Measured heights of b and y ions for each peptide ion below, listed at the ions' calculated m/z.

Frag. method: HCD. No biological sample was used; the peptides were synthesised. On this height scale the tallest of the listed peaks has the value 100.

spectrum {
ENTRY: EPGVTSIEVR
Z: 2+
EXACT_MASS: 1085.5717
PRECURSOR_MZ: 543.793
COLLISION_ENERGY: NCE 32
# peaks
- 175.119[8.0] y1
- 227.103[1.0] b2
- 274.187[19.0] y2
- 352.701[2.0] y6^2
- 403.230[24.0] y3
- 479.272[8.0] y9^2
- 516.314[14.0] y4
- 603.346[56.0] y5
- 704.394[100.0] y6
- 803.462[3.0] y7
- 860.484[23.0] y8
}

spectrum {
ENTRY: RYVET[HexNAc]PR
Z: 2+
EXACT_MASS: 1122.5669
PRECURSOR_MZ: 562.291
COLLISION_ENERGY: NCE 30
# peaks
- 175.119[27.0] y1
- 272.172[22.0] y2
- 320.172[7.0] b2
- 419.240[3.0] b3
- 548.283[100.0] b4
- 576.299[82.0] y3
- 705.341[8.0] y4
- 804.410[17.0] y5
- 852.410[5.0] b5
- 967.473[69.0] y6
}

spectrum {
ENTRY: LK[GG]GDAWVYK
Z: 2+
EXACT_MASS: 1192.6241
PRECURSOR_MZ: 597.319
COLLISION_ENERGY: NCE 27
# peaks
- 147.113[13.0] y1
- 310.176[31.0] y2
- 356.229[16.0] b2
- 409.245[8.0] y3
- 413.251[2.0] b3
- 442.735[2.0] b7^2
- 528.278[4.0] b4
- 540.777[38.0] y8^2
- 595.324[4.0] y4
- 599.315[3.0] b5
- 666.361[10.0] y5
- 781.388[5.0] y6
- 785.394[9.0] b6
- 838.409[100.0] y7
- 884.462[20.0] b7
- 1047.526[6.0] b8
- 1080.547[11.0] y8
}

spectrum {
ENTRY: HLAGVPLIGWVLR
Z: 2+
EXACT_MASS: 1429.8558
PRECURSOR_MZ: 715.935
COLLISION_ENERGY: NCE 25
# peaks
- 175.119[3.0] y1
- 251.150[84.0] b2
- 288.203[1.0] y2
- 322.187[14.0] b3
- 379.209[6.0] b4
- 477.300[1.0] y8^2
- 478.277[78.0] b5
- 630.372[6.0] y5
- 647.406[2.0] y12^2
- 688.414[1.0] b7
- 743.456[2.0] y6
- 801.498[3.0] b8
- 858.520[1.0] b9
- 953.593[100.0] y8
- 1052.661[4.0] y9
- 1109.683[23.0] y10
- 1180.720[86.0] y11
- 1256.751[1.0] b12
- 1293.804[11.0] y12
}

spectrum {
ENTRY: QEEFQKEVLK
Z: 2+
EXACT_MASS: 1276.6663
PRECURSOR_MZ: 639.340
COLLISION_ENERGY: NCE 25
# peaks
- 147.113[83.3] y1
- 258.108[50.0] b2
- 260.197[66.7] y2
- 359.265[33.3] y3
- 387.151[33.3] b3
- 488.308[33.3] y4
- 510.790[33.3] y8^2
- 566.288[16.7] b9^2
- 575.311[33.3] y9^2
- 616.403[50.0] y5
- 744.461[50.0] y6
- 891.530[50.0] y7
- 1018.484[33.3] b8
- 1020.572[100.0] y8
- 1131.568[33.3] b9
}